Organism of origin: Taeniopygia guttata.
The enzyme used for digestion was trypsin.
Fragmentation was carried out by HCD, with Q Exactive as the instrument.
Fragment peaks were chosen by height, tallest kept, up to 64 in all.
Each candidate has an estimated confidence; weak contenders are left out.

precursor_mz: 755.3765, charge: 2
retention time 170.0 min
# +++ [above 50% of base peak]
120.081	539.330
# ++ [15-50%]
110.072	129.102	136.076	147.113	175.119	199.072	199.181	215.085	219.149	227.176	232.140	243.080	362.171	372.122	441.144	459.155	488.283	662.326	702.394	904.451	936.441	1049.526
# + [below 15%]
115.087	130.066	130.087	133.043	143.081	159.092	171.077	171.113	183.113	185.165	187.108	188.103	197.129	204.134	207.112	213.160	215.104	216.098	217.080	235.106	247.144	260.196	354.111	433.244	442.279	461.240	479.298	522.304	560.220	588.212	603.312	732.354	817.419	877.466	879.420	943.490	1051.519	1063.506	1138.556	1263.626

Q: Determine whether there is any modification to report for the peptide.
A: No.

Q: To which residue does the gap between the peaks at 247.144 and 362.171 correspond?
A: The difference is 115.027, which corresponds to aspartate (D), residue mass 115.027.

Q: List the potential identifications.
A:
- FVDVLGFEDEALR	probable

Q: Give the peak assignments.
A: immonium F at 120.08, y8 at 936.44, b3 at 362.17, y4 at 488.28, a2 at 219.15, y1 at 175.12, y9 at 1049.53, b2 at 247.14, y11 at 1263.63, y5 at 603.31, y7 at 879.42, a4 at 433.24, y6 at 732.35, b4 at 461.24

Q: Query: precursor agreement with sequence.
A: The calculated m/z comes out at 755.3828, for an error of -8.4 ppm.

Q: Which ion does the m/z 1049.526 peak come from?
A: m/z 1049.526 is y9: the last 9 residues (LGFEDEALR), charge 1+.

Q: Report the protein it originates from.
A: Ubiquitin carboxyl-terminal hydrolase (UCHL1, H0ZEB5), residues 157 to 169 (not unique: other genes encoding it, 3).

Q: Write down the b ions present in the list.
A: b2, b3 and b4.